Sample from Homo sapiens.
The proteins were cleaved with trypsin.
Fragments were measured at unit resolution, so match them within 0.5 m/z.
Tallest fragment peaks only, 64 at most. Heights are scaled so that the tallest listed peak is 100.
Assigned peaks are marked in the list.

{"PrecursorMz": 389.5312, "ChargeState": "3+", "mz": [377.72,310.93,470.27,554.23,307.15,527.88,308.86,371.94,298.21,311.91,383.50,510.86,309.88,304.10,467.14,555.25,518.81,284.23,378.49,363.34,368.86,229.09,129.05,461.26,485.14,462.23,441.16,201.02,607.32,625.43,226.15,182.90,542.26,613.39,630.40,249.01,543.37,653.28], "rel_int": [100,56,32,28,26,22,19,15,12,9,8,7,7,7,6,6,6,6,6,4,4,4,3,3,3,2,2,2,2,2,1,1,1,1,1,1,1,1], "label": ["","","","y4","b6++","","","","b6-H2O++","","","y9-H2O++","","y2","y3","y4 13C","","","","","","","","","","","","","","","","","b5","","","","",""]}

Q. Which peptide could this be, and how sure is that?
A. KPSQTASYER
Confidence: 99%
Lower-ranked matches: n/a

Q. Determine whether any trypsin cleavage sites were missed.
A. Count: 0.

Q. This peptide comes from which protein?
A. RelA-associated inhibitor (PPP1R13L, Q8WUF5), residues 262 to 271.

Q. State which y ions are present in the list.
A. y2, y3 and y4.

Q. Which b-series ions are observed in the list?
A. b5 and b6.